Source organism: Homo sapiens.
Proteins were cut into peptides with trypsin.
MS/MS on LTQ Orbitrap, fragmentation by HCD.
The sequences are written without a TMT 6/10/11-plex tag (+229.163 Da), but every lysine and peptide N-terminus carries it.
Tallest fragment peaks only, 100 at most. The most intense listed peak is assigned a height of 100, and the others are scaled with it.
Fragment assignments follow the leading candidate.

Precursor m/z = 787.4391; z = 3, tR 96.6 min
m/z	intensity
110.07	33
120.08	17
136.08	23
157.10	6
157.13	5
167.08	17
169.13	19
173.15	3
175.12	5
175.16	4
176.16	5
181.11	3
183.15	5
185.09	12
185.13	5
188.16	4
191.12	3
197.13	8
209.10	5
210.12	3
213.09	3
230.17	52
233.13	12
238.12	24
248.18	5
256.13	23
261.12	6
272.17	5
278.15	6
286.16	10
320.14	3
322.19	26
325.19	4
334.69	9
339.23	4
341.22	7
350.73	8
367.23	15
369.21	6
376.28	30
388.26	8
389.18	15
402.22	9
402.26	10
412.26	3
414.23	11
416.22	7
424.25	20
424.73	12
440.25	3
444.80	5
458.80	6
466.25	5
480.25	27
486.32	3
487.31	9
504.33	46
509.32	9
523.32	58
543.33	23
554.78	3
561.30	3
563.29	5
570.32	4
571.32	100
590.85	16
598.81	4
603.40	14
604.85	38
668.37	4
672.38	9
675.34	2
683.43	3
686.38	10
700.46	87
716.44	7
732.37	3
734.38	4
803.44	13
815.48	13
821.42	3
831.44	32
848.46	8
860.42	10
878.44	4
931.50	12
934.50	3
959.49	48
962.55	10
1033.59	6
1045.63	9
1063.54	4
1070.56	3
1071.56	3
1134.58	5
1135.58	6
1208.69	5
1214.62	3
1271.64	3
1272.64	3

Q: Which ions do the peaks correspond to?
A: y1 (376.28), y2 (504.33), y3 (603.40), y4 (700.46), y4++ (350.73), y5 (815.48), y6 (962.55), y7 (1033.59), b1 (367.23), b2 (424.25), b3 (571.32), b3++ (286.16), b4 (668.37), b4++ (334.69), b5 (831.44), b5++ (416.22), b6 (959.49), b6++ (480.25), b9 (1214.62), y2-H2O (486.32), y2-NH3 (487.31), y4-NH3 (683.43), b8-H2O++ (563.29), b9-H2O++ (598.81), a1 (339.23), a3 (543.33), a5 (803.44), a6 (931.50), internal-PS-CO (157.10), internal-AL-CO (157.13), internal-PS-H2O (167.08), internal-PV-CO (169.13), internal-PS (185.09), internal-AL (185.13), internal-PV (197.13), internal-DP (213.09), internal-PY-CO (233.13), internal-PSA-H2O (238.12), internal-PSA (256.13), internal-PY (261.12), internal-PVQ (325.19), internal-PSAL (369.21), internal-PYQ (389.18), internal-PSALA (440.25), immonium H (110.07), immonium F (120.08), immonium Y (136.08), cleaved tag (230.17)

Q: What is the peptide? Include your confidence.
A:
#1 HGFPYQPSALAFDPVQK, probability 90%